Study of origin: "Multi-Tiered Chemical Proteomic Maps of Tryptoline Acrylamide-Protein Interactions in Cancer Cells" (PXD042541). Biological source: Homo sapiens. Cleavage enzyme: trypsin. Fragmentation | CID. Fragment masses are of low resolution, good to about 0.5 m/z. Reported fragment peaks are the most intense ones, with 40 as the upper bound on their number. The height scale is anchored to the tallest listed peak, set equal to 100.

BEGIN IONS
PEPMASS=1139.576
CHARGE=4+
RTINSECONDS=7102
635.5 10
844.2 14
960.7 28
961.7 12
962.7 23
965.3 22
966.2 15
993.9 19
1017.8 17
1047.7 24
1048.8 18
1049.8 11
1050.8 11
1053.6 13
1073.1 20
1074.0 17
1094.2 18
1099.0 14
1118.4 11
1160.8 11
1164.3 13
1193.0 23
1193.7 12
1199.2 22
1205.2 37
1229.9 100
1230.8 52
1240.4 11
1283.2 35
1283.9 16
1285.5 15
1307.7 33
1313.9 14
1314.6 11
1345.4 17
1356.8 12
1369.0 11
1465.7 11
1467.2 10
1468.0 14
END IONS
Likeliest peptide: (+304.21)-C(+57.02)SDAAGYPHATHDLEGPPLDAYSIQGQ(+0.98)HTISPLDLAK(+304.21) 40%; else (+304.21)-C(+57.02)SDAAGYPHATHDLEGPPLDAYSIQ(+0.98)GQHTISPLDLAK(+304.21) 40%; else other 20%
The doubt is over which residue is modified.
Interpreted peaks, taking the likeliest candidate: 635.5 [y3]; 960.7 [y6]; 961.7 [y6 iso1]; 993.9 [b16²⁺]; 1047.7 [y7]; 1048.8 [y7 iso1]; 1160.8 [y8]; 1205.2 [b20²⁺]; 1285.5 [y21²⁺]; 1307.7 [b34³⁺]; 1313.9 [y22²⁺]; 1356.8 [b23-H2O²⁺]